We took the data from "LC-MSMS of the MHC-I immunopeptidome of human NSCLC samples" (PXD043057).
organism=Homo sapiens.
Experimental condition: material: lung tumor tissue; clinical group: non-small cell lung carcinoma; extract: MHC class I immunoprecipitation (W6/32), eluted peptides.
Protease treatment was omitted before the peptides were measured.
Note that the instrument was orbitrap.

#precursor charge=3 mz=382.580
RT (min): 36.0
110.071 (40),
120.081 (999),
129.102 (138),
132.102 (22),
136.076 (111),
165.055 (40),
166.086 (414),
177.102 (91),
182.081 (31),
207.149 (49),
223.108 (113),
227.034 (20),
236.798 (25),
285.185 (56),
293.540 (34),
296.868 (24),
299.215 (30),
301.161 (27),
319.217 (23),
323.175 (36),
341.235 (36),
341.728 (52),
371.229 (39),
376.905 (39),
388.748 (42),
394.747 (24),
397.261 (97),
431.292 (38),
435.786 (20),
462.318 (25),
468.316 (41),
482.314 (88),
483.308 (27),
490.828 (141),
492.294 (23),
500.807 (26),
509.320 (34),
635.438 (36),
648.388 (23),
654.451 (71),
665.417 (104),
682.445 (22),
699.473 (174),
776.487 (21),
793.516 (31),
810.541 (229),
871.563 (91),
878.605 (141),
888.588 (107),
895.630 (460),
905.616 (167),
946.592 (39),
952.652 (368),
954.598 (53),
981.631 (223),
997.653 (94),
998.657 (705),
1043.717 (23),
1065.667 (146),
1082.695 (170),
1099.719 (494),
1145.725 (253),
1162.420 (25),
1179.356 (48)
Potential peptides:
#1 KQRRIKLGF | 0.99
Molecular formula: C52H92N18O11
Monoisotopic mass: 1144.7193 Da
Share of listed intensity explained: 40%
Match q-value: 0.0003
Order not shown by the fragments: Q2-R4
Fragment assignments:
* 120.081 = b2-H2O++
* 166.086 = y1+
* 223.108 = y2+
* 285.185 = b4++
* 341.728 = b5++
* 376.905 = precursor-NH3+++
* 397.261 = b6-NH3++
* 462.318 = b7++
* 482.314 = b8-NH3++
* 490.828 = b8++
* 500.807 = y8-NH3++
* 509.320 = y8++
* 654.451 = a5+
* 665.417 = b5-NH3+
* 682.445 = b5+
* 793.516 = b6-NH3+
* 810.541 = b6+
* 905.616 = b7-H2O+
* 1145.725 = precursor+